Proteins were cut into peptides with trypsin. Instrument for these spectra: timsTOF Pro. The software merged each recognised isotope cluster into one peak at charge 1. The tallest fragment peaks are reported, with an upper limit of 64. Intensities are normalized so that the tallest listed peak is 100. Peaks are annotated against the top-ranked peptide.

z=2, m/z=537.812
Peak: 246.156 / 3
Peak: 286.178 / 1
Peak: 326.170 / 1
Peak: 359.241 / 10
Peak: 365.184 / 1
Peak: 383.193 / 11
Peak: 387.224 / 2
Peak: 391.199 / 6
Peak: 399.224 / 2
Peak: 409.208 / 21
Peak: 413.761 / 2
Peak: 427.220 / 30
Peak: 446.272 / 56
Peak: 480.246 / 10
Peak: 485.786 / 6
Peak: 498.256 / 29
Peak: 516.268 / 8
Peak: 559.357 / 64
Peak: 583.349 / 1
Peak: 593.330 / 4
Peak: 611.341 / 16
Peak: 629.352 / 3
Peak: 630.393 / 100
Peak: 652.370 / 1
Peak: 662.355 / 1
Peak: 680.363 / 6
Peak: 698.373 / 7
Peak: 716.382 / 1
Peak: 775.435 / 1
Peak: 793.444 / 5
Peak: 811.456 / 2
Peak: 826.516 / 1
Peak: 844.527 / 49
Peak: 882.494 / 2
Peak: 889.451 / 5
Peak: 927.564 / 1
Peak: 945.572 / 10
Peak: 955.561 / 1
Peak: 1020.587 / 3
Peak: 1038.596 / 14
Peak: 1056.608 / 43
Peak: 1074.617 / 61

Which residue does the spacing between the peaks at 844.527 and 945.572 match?
The residue mass of threonine (T) is 101.048, which matches the gap of 101.045.

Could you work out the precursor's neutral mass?
Result 1073.609 Da; calc: (m/z − 1.00728) × 2.

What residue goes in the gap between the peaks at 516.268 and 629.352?
Gap: 113.084 | Match: leucine or isoleucine (L/I) | Residue mass: 113.084

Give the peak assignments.
246.156 (y2) | 286.178 (int K[hydroxyisobutyryl]A) | 359.241 (y3) | 387.224 (int TK[hydroxyisobutyryl]A) | 413.761 (y7-H2O(2+)) | 427.220 (b3-H2O) | 446.272 (y4) | 498.256 (b4-H2O) | 516.268 (b4) | 559.357 (y5) | 611.341 (b5-H2O) | 629.352 (b5) | 630.393 (y6) | 698.373 (b6-H2O) | 716.382 (b6) | 811.456 (b7-H2O) | 826.516 (y7-H2O) | 844.527 (y7) | 882.494 (b8-H2O) | 927.564 (y8-H2O) | 945.572 (y8) | 1074.617 (parent)

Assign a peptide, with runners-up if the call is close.
#1 ETK[hydroxyisobutyryl]ALSLAR: probable, 90%